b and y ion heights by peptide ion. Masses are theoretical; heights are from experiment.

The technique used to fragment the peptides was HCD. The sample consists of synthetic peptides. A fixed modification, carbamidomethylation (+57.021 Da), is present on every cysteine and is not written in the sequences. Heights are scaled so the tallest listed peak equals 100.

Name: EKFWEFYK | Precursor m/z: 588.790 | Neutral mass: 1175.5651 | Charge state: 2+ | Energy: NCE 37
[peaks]
310.1761=100% "y2"
457.2445=87% "y3"
147.1128=76% "y1"
772.3665=51% "y5"
919.4349=45% "y6"
586.2871=43% "y4"
405.2133=33% "b3"
258.1448=16% "b2"
720.3351=6% "b5"
524.2686=5% "y7++"
591.2925=5% "b4"
867.4036=2% "b6"

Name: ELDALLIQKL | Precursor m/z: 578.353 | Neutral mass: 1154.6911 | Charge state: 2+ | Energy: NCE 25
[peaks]
913.5717=100% "y8"
614.4236=84% "y5"
243.1339=78% "b2"
501.3395=74% "y4"
132.1019=73% "y1"
260.1969=40% "y2"
512.8055=38% "b9++"
727.5076=37% "y6"
388.2554=32% "y3"
798.5447=28% "y7"
655.3661=24% "b6"
429.1980=22% "b4"

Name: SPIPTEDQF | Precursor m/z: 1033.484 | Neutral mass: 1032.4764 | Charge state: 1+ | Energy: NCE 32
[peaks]
736.3148=100% "y6"
298.1761=9% "b3"
185.0921=8% "b2"
294.1448=5% "y2"
625.3192=4% "b6"
740.3461=4% "b7"
849.3989=4% "y7"
868.4047=4% "b8"
395.2289=3% "b4"
409.1718=2% "y3"
639.2620=2% "y5"

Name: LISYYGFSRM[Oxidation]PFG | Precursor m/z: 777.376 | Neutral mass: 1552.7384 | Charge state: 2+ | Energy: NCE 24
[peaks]
914.4189=100% "y8"
1327.5776=77% "y11"
1077.4822=67% "y9"
227.1754=59% "b2"
320.1605=57% "y3"
710.3290=39% "y6"
1234.5925=39% "b10"
314.2074=32% "b3"
664.2924=29% "y11++"
857.3975=23% "y7"
1240.5455=20% "y10"
739.8605=16% "b12++"
617.7999=15% "b10++"
539.2448=14% "y9++"
223.1077=13% "y2"
640.3341=12% "b5"
1087.5571=12% "b9"
467.1959=11% "y4"
623.2970=11% "y5"
620.7764=9% "y10++"
477.2708=8% "b4"
666.3263=4% "b11++"
720.8345=4% "y12++"
697.3555=3% "b6"

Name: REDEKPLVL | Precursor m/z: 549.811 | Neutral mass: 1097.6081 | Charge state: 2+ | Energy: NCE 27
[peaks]
484.2640=100% "b8++"
434.7298=41% "b7++"
658.3155=26% "b5"
231.1703=11% "y2"
401.1779=11% "b3"
441.3072=10% "y4"
530.2205=9% "b4"
868.4523=9% "b7"
378.1878=7% "b6++"
698.4447=2% "y6"
132.1019=1% "y1"
286.1510=1% "b2"

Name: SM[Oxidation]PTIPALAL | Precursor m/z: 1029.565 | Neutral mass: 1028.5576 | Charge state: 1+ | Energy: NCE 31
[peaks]
484.3130=100% "y5"
235.0747=52% "b2"
433.1751=18% "b4"
546.2592=11% "b5"
795.4974=9% "y8"
316.2231=8% "y3"
597.3970=5% "y6"
332.1275=4% "b3"
714.3491=4% "b7"
827.4332=3% "b8"

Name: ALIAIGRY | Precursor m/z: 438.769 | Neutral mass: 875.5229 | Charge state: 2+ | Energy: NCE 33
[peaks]
579.3250=100% "y5"
692.4090=58% "y6"
508.2878=45% "y4"
185.1284=44% "b2"
395.2037=22% "y3"
298.2125=12% "b3"
369.2496=4% "b4"
182.0812=2% "y1"
338.1823=1% "y2"
805.4930=1% "y7"

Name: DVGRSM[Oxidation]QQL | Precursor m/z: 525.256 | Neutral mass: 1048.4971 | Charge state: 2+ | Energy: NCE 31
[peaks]
835.4091=100% "y7"
790.3512=89% "b7"
215.1026=87% "b2"
662.2927=82% "b6"
918.4098=39% "b8"
395.6793=36% "b7++"
132.1019=32% "y1"
459.7085=30% "b8++"
428.2252=27% "b4"

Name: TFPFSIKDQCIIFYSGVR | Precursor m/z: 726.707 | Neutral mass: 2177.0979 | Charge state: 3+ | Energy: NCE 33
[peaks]
728.3726=100% "y6"
841.4567=67% "y7"
581.3042=48% "y5"
965.4982=46% "y16++"
843.4376=30% "y14++"
175.1190=27% "y1"
418.2408=26% "y4"
916.9718=22% "y15++"
1357.6569=22% "y11"
249.1234=20% "b2"
743.3796=20% "y12++"
954.5407=12% "y8"
1242.6300=11% "y10"
799.9216=10% "y13++"
1114.5714=10% "y9"
1485.7518=10% "y12"
331.2088=8% "y3"
274.1874=3% "y2"
1224.5718=3% "b10"

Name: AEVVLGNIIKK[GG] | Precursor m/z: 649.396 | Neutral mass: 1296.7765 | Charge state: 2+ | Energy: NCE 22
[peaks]
786.4832=100% "y6"
899.5673=65% "y7"
300.1554=42% "b3"
399.2238=40% "b4"
512.3079=31% "b5"
261.1557=23% "y1"
549.3557=23% "y9++"
389.2507=22% "y2"
502.3347=22% "y3"
998.6357=22% "y8"
201.0870=19% "b2"
796.4564=15% "b8"
909.5404=14% "b9"
729.4617=12% "y5"
615.4188=8% "y4"
1037.6354=8% "b10"
499.8215=7% "y8++"
569.3293=7% "b6"
683.3723=5% "b7"
1097.7041=4% "y9"